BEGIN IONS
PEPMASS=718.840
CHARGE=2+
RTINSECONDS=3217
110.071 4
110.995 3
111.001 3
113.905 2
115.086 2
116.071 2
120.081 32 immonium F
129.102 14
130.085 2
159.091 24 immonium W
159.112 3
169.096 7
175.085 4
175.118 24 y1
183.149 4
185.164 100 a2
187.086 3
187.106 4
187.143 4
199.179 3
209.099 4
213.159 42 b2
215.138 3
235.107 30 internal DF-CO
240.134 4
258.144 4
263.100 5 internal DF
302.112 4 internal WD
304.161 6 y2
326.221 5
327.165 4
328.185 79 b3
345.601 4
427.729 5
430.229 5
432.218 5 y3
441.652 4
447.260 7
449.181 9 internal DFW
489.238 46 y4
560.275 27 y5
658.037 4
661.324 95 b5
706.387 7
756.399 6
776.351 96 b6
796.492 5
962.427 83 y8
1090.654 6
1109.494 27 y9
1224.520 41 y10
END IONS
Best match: LVDFWDTAGQER (0.99)
Modified residues: none | Backbone bonds with an ion: 10 of 11 | Neutral mass: 1435.665 Da | Residues the ladder does not order: L1-V2

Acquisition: Sample from Homo sapiens. These are HCD spectra.